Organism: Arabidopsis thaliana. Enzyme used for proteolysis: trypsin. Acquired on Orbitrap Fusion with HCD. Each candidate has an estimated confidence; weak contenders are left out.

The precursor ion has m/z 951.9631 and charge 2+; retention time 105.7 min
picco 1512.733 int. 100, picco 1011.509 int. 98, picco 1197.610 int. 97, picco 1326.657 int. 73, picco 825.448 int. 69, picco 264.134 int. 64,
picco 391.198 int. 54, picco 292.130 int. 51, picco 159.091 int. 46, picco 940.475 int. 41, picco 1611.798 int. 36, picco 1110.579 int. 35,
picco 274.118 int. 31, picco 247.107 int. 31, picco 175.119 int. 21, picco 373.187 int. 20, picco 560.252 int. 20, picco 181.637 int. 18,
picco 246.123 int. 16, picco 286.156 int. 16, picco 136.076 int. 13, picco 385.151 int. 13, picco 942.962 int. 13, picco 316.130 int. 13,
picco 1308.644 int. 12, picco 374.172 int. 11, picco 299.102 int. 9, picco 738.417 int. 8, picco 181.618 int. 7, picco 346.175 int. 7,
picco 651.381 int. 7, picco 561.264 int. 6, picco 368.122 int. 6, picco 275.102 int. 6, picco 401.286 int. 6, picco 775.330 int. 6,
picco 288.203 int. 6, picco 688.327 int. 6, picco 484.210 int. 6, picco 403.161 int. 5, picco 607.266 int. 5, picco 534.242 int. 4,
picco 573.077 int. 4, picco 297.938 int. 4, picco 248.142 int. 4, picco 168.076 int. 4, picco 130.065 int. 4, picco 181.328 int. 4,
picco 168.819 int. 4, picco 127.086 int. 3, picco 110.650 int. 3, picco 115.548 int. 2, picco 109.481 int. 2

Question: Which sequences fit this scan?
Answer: QYVWESVADSSSYLIR (confidence 99%)

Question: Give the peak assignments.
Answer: 136.076 is immonium Y | 159.091 is immonium W | 175.119 is y1 | 264.134 is a2 | 274.118 is b2-H2O | 275.102 is b2-NH3 | 286.156 is internal VW | 288.203 is y2 | 292.130 is b2 | 316.130 is internal WE | 373.187 is b3-H2O | 374.172 is b3-NH3 | 385.151 is internal WES-H2O | 391.198 is b3 | 401.286 is y3 | 403.161 is internal WES | 560.252 is b4-NH3 | 651.381 is y5 | 738.417 is y6 | 825.448 is y7 | 940.475 is y8 | 942.962 is p-H2O++ | 1011.509 is y9 | 1110.579 is y10 | 1197.610 is y11 | 1308.644 is y12-H2O | 1326.657 is y12 | 1512.733 is y13 | 1611.798 is y14